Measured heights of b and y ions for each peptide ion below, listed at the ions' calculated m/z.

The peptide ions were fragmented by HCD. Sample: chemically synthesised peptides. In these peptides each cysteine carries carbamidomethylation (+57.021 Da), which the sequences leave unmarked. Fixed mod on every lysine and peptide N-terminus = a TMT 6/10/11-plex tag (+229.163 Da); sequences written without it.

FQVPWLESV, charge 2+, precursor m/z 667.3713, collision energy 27
118.086=8 y1
205.118=44 y2
334.161=10 y3
447.245=5 y4
505.297=10 b2
604.366=100 b3
701.418=3 b4
730.377=15 y6
887.498=74 b5
1000.582=37 b6
1129.624=26 b7
1216.656=1 b8

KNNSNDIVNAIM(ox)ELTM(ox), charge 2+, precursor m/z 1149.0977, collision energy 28
166.053=16 y1
267.101=30 y2
380.185=13 y3
509.228=15 y4
587.428=10 b1
656.263=33 y5
672.388=13 b8(2+)
701.471=6 b2
729.409=21 b9(2+)
764.928=61 b10(2+)
769.347=7 y6
821.470=61 b11(2+)
894.988=33 b12(2+)
954.427=10 y8
959.509=100 b13(2+)
1016.051=73 b14(2+)
1066.575=33 b15(2+)
1131.616=37 b6
1244.700=21 b7
1343.768=30 b8
1457.811=16 b9
1528.848=9 b10
1641.932=16 b11

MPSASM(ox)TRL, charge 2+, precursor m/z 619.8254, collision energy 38
288.203=13 y2
361.211=100 b1
389.251=9 y3
545.295=9 b3
554.278=4 b8(2+)
616.333=20 b4
703.365=20 b5
781.387=2 y7
850.400=2 b6
878.440=18 y8

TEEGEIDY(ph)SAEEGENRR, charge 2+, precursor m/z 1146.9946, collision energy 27
175.119=57 y1
331.218=22 b1
445.263=27 y3
460.260=32 b2
589.303=43 b3
631.327=41 y5
646.325=6 b4
760.370=20 y6
775.367=23 b5
888.451=14 b6
1003.478=100 b7
1047.481=6 y9
1059.939=6 b16(2+)
1246.508=6 b8
1290.511=50 y10
1333.540=5 b9
1518.622=7 y12
1533.620=8 b11
1662.662=13 b12
1704.686=10 y14
1833.729=4 y15

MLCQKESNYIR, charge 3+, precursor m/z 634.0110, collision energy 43
175.119=100 y1
288.203=8 y2
361.211=62 b1
391.196=2 y6(2+)
451.266=8 y3
474.295=27 b2
560.325=15 b5(2+)
565.309=4 y4
569.825=2 y7(2+)
624.846=15 b6(2+)
633.854=3 y8(2+)
634.325=31 b3
652.341=26 y5
668.362=11 b7(2+)
713.869=5 y9(2+)
725.383=24 b8(2+)
762.384=11 b4
770.411=4 y10(2+)
781.384=8 y6
806.915=1 b9(2+)
1426.731=2 y9

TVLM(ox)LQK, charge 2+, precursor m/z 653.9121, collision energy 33
331.218=99 b1
376.276=74 y1
382.731=2 y4(2+)
430.286=100 b2
439.273=1 y5(2+)
504.334=51 y2
543.370=77 b3
617.418=49 y3
690.406=20 b4
764.454=14 y4
803.490=9 b5
877.538=13 y5
931.548=8 b6
976.606=8 y6

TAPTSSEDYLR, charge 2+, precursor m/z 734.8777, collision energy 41
175.119=67 y1
288.203=10 y2
331.218=68 b1
402.255=52 b2
451.266=100 y3
499.308=2 b3
566.293=21 y4
600.355=15 b4
687.387=12 b5
695.336=3 y5
774.419=7 b6
782.368=5 y6
869.400=7 y7
903.462=6 b7
970.448=7 y8
1018.489=48 b8
1067.500=34 y9
1138.537=17 y10
1181.552=6 b9
1294.636=7 b10

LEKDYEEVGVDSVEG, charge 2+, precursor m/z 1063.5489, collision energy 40
205.082=3 y2
343.254=16 b1
472.297=21 b2
683.369=100 b7(2+)
732.903=24 b8(2+)
761.414=45 b9(2+)
810.948=7 b10(2+)
829.555=4 b3
868.461=26 b11(2+)
911.977=2 b12(2+)
944.582=19 b4
1107.645=4 b5
1236.688=9 b6
1365.730=12 b7
1464.799=2 b8
1521.820=2 b9

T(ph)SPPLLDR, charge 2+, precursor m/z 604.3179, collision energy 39
175.119=100 y1
290.146=7 y2
307.187=3 y5(2+)
355.713=13 y6(2+)
403.230=5 y3
411.184=16 b1
498.216=9 b2
516.314=4 y4
613.367=16 y5
710.420=37 y6
797.452=25 y7
805.406=7 b5
918.490=3 b6

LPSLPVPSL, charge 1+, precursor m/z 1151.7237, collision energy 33
219.134=2 y2
316.187=59 y3
343.254=87 b1
415.255=2 y4
440.307=6 b2
512.308=16 y5
527.339=42 b3
625.392=4 y6
640.423=100 b4
737.476=15 b5
809.477=16 y8
836.544=59 b6
1020.629=3 b8